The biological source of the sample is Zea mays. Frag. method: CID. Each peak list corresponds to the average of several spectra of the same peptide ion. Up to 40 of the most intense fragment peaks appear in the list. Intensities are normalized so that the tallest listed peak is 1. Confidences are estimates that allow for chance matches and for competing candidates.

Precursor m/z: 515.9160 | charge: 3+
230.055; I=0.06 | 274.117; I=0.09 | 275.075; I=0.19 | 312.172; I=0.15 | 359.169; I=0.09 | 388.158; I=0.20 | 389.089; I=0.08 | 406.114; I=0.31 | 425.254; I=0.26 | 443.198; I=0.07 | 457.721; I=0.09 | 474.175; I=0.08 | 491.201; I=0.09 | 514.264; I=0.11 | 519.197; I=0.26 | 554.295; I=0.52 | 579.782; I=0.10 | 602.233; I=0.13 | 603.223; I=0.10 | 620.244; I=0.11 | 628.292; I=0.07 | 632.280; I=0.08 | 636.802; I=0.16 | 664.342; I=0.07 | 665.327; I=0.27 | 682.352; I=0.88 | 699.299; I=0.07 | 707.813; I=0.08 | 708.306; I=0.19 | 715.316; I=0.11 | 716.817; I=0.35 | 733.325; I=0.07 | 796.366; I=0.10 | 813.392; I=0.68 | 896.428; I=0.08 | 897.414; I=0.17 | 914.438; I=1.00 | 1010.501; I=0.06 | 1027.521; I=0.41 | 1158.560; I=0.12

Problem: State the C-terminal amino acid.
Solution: Arginine [R].

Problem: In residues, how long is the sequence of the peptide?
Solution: 12 amino acid residues.

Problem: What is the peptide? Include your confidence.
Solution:
  IC(+57.02)NMLTMQELHR, probability 0.99

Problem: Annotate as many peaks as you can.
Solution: 274.117 -> b2 | 275.075 -> int(C(+57.02)N) | 312.172 -> y2 | 359.169 -> int(NML) | 388.158 -> b3 | 406.114 -> int(C(+57.02)NM) | 425.254 -> y3 | 457.721 -> y7^2 | 491.201 -> a4 | 514.264 -> y8^2 | 519.197 -> b4 | 554.295 -> y4 | 579.782 -> y9^2 | 628.292 -> y10-17^2 | 632.280 -> b5 | 636.802 -> y10^2 | 664.342 -> y5-18 | 665.327 -> y5-17 | 682.352 -> y5 | 707.813 -> y11-18^2 | 708.306 -> y11-17^2 | 715.316 -> b6-18 | 716.817 -> y11^2 | 733.325 -> b6 | 796.366 -> y6-17 | 813.392 -> y6 | 896.428 -> y7-18 | 897.414 -> y7-17 | 914.438 -> y7 | 1010.501 -> y8-17 | 1027.521 -> y8 | 1158.560 -> y9

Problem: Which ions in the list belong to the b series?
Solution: b2, b3, b4, b5 and b6.

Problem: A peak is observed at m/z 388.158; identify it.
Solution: The ion observed at m/z 388.158 is b3. It represents the first 3 residues (ICN), charge 1+.

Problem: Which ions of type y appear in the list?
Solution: y2, y3, y4, y5, y6, y7, y8, y9, y10 and y11.

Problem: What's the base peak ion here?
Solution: For m/z 914.438, the assignment is y7: the last 7 residues (TMQELHR), charge 1+.